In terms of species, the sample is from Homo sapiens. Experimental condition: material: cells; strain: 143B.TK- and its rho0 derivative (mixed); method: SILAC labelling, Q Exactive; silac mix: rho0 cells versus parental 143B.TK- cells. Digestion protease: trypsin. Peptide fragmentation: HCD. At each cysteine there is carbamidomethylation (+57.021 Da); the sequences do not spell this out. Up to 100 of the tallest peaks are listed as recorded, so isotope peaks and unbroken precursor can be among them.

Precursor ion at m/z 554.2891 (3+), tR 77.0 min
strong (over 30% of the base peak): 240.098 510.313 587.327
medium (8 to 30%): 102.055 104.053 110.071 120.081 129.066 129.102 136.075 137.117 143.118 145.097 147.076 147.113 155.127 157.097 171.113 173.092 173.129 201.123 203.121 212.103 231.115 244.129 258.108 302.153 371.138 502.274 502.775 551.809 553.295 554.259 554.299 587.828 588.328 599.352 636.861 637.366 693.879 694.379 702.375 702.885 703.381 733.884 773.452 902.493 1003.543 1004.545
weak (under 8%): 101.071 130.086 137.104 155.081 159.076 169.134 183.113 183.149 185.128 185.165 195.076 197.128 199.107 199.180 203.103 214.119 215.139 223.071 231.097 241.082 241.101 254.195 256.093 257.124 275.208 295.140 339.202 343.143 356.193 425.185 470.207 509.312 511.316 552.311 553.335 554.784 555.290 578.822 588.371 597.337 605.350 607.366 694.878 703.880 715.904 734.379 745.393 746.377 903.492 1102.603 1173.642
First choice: EQMVAVTEANEALKK (0.99)
Modifications: none
Molecular formula: C70H121N19O25S
Calculated monoisotopic mass: 1659.8502 Da
Precursor error: -2.8 ppm
Matched intensity: 41%
Cleavages seen: 10 of 14
Protein: Golgin subfamily A member 3 (GOLGA3, Q08378)
Protein positions: 944-958
Species: Homo sapiens
Neutral mass: 1659.845 Da
Annotation:
y_11^2: 587.327
b_2-H2O: 240.098
y_9: 1003.543
y_1-H2O: 129.102
y_11^2 13C: 587.828
b_3-H2O: 371.138
M immonium: 104.053
a_1: 102.055
y_13^2: 702.375
y_12^2: 636.861
y_10^2: 551.809
y_9^2: 502.274
y_1: 147.113
y_9 13C: 1004.545
b_2: 258.108
y_7: 773.452
y_9^2 13C: 502.775
y_8: 902.493
y_12^2 13C: 637.366
MVA internal: 302.153
y_11^2 13C2: 588.328
y_10^2 13C: 552.311
y_11: 1173.642
y_1-NH3: 130.086
y_10: 1102.603
y_2: 275.208
y_8 13C: 903.492
b_2-NH3: 241.082
Q immonium: 101.071
b_2-H2O 13C: 241.101
b_4-H2O: 470.207
y_5: 588.371